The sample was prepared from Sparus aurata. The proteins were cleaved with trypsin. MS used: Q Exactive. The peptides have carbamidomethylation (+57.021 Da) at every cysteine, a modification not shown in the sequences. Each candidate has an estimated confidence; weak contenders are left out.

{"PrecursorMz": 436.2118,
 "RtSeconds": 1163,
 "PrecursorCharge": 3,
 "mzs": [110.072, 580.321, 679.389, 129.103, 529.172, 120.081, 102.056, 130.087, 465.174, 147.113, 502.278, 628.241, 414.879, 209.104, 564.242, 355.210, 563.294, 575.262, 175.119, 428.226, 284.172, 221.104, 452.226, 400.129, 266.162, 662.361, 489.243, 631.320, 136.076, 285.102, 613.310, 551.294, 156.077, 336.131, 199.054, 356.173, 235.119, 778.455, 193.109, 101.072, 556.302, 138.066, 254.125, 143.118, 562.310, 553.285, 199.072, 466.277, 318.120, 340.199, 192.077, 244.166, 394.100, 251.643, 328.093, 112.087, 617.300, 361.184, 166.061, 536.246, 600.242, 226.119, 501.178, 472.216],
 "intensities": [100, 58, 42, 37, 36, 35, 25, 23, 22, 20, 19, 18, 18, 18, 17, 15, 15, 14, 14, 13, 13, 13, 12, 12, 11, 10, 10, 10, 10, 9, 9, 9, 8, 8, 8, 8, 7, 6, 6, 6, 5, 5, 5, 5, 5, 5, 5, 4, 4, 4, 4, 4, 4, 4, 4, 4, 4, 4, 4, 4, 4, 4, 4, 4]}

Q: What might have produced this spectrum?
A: HM[Oxidation]DEVVNRYK (confident, 99%)

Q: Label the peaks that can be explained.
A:
mz,ion
102.056,immonium E
110.072,immonium H
112.087,immonium R-NH3
129.103,y(1)-H2O
130.087,y(1)-NH3
136.076,immonium Y
147.113,y(1)
221.104,b(2)-CH4SO
285.102,b(2)
336.131,b(3)-CH4SO
340.199,y(5) 2+
400.129,b(3)
414.879,parent-CH4SO 3+
465.174,b(4)-CH4SO
466.277,y(3)
501.178,a(4)
529.172,b(4)
562.310,y(4)-H2O
563.294,y(4)-NH3
564.242,b(5)-CH4SO
580.321,y(4)
600.242,a(5)
628.241,b(5)
662.361,y(5)-NH3
679.389,y(5)
778.455,y(6)

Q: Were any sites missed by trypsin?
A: Yes, 1: after R8.

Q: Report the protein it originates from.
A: Dolichyl-diphosphooligosaccharide--protein glycosyltransferase subunit 1 (RPN1, A0A671VF76), residues 492 to 501.

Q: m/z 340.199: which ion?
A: m/z 340.199 is identified as y(5) 2+, representing the last 5 residues (VNRYK), charge 2+.